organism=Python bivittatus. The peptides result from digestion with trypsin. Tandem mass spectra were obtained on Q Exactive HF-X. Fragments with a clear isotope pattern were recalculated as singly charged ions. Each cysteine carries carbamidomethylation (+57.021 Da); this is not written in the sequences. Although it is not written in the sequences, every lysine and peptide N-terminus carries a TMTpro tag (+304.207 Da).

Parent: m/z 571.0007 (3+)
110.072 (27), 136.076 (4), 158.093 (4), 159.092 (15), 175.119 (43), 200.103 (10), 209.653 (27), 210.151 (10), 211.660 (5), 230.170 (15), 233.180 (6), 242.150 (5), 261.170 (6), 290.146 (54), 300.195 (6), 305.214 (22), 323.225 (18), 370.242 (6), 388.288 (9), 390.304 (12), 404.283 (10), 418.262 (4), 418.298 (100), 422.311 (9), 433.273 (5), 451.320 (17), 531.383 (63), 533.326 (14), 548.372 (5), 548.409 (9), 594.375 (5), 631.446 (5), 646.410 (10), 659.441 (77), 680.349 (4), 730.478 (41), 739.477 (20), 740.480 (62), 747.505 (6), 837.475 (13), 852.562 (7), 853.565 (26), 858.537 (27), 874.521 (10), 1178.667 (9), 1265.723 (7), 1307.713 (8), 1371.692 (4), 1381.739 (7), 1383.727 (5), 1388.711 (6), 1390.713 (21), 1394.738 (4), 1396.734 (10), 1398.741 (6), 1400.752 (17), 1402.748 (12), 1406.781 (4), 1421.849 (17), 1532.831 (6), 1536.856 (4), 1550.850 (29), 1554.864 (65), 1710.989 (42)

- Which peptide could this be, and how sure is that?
  VEIIDKDDR [99%]

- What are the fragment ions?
  y1-NH3 = 158.093, y1 = 175.119, y2 = 290.146, tag ion = 305.214, b1 = 404.283, b2 = 533.326, b3 = 646.410, y4 = 837.475, b5 = 874.521, y7 = 1178.667, y8 = 1307.713, b7 = 1421.849, precursor = 1710.989

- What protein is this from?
  Myomesin-3 (MYOM3, A0A9F2N3M7), residues 928 to 936.

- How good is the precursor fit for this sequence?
  The m/z should be 571.0009 in theory, so the error is -0.4 ppm.

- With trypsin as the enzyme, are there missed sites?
  The chain stayed uncut after K6, which makes 1.

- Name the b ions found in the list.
  b1, b2, b3, b5 and b7.